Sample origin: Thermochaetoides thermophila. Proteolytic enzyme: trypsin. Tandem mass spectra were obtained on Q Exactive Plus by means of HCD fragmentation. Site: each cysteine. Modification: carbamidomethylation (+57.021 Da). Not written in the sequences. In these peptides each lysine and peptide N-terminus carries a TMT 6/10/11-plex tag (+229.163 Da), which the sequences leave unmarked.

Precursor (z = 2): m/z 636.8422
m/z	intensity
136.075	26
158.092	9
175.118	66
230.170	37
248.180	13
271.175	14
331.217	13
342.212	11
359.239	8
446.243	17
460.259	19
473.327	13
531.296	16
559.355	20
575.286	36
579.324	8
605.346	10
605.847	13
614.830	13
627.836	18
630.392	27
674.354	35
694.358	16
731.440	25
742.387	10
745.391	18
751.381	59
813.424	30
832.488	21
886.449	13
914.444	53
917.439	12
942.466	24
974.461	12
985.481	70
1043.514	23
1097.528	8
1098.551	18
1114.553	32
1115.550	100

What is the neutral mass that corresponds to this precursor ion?
Taking the proton mass 1.00728 off the m/z and then multiplying by 2 gives 1271.670 Da.

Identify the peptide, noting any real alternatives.
TEAYGYAIR
ID confidence: confident
Could also be: none

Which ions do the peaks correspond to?
Y immonium 136.075, y1-NH3 158.092, y1 175.118, intact tag 230.170, y2-NH3 271.175, b1 331.217, y3-NH3 342.212, y3 359.239, b2 460.259, b3 531.296, y5 579.324, precursor-H2O^2 627.836, b4 694.358, y6 742.387, b5 751.381, y7 813.424, a6 886.449, b6 914.444, y8 942.466, b7 985.481

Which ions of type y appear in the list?
y1, y3, y5, y6, y7 and y8.